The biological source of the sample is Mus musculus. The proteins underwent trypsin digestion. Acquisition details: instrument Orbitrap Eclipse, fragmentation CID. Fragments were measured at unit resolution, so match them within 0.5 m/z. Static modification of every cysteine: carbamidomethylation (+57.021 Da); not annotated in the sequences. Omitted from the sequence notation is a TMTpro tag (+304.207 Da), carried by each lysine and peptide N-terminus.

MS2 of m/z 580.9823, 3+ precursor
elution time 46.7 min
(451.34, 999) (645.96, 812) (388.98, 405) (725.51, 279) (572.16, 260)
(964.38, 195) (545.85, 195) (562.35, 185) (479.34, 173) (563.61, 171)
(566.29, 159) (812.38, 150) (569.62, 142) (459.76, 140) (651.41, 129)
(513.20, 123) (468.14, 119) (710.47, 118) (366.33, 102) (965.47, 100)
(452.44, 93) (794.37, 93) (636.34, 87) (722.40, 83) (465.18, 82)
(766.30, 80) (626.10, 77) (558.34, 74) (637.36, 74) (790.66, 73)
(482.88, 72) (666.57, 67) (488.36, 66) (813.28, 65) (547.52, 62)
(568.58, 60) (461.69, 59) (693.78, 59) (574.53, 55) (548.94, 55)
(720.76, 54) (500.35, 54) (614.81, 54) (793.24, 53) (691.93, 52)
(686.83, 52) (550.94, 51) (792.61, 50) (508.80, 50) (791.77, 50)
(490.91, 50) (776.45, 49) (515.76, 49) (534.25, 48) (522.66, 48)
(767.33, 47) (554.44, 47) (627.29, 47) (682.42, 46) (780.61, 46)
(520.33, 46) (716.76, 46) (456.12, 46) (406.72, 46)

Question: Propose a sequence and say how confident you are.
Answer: SAYVSYDAEK - very strong

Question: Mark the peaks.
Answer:
y1: 451.34
y1 13C: 452.44
y5 2+: 465.18
b6-H2O 2+: 479.34
y6 2+: 508.80
b7 2+: 545.85
y7 2+: 558.34
y2-H2O: 562.35
b9 2+: 645.96
y3: 651.41
b4: 725.51
y4: 766.30
y4 13C: 767.33
b5: 812.38
b5 13C: 813.28

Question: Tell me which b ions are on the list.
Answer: b4, b5, b7 and b9.